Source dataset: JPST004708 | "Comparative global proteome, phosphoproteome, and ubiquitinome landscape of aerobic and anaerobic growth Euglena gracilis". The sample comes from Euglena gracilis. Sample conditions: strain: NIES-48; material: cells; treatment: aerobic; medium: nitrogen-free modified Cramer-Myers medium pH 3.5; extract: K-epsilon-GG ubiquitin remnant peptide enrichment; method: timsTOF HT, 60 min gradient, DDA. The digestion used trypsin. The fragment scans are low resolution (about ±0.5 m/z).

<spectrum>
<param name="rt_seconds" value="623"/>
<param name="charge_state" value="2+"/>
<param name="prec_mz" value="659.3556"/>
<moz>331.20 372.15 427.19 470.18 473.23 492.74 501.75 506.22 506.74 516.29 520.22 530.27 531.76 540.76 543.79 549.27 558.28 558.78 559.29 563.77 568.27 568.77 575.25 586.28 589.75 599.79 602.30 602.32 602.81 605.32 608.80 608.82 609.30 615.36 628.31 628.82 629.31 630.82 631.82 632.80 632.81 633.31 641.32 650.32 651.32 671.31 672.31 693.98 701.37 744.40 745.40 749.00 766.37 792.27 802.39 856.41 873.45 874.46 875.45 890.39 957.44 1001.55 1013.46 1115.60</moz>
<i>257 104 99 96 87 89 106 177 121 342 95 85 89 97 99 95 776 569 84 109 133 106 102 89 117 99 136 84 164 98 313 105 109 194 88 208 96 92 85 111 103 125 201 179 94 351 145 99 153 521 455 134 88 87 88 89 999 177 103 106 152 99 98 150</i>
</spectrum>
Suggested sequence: TTK[GG]EEVNAALK (confidence 99%)
Modifications: a diglycine remnant of ubiquitin on K3
Calculated mass: 1316.6936 Da
Precursor error: +2.3 ppm
Matched intensity: 38%
Bonds covered: 7 of 10
Measured neutral mass: 1316.697 Da
Residues the ladder does not order: N7-A8, A9-K11
Explained peaks: 331.20 y3, 427.19 b3-H2O, 516.29 y5, 558.28 y9++, 608.80 y10++, 615.36 y6, 650.32 parent-H2O++, 744.40 y7, 802.39 b6, 856.41 y8-NH3, 873.45 y8, 874.46 y8 isotope, 1115.60 y9